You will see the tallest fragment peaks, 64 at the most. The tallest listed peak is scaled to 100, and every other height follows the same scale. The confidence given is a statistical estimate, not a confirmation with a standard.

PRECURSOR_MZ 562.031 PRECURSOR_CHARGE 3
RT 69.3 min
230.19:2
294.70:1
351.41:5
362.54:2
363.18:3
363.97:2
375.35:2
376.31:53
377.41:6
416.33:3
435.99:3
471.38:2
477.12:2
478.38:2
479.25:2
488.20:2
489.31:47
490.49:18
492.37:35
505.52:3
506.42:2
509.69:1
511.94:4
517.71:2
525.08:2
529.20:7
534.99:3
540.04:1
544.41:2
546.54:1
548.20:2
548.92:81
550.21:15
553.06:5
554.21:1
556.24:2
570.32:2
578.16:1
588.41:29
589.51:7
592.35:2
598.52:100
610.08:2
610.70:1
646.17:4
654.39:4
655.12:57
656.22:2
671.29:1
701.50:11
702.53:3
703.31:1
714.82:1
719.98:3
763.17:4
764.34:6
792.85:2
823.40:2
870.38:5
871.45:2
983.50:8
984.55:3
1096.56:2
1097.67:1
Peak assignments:
* 376.31 = y(1) +K[+229.1629]
* 489.31 = y(2) +I
* 588.41 = y(3) +V
* 701.50 = y(4) +I
* 351.41 = y(4)^2
* 570.32 = b(3) +[+229.1629]-NLI
* 870.38 = b(7)
* 983.50 = b(8) +I
* 492.37 = b(8)^2
* 548.92 = b(9)^2 +I
* 598.52 = b(10)^2 +V
* 655.12 = b(11)^2 +I
* 471.38 = y(2)-H2O
* 377.41 = y(1) iso1
* 490.49 = y(2) iso1
* 702.53 = y(4) iso1
* 871.45 = b(7) iso1
* 984.55 = b(8) iso1
Putative peptide: [+229.1629]-NLIGGADIIVIK[+229.1629]
Conf.: secure
Chemical formula: C72[13C]8H140N16[15N]2O20 | Theoretical neutral mass: 1683.0700 Da | Intensity explained: 78% | Cleavages seen: 6 of 11 | From protein: Rho-related BTB domain-containing protein 3 (RHOBTB3, O94955) | Taxon: Homo sapiens | Stretches of unproven order: N1-I3, G4-D7

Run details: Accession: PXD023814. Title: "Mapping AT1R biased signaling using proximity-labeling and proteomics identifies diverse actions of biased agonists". Derived from Homo sapiens. Conditions of this sample: material: cells (streptavidin-enriched proximity-labeled proteins); genotype: doxycycline-inducible AT1R-APEX overexpression; extract: biotin-streptavidin enrichment; method: TMT multiplexed labeling, Orbitrap. Protease used: trypsin. The technique used to fragment the peptides was CID. Fragments were measured at unit resolution, so match them within 0.5 m/z.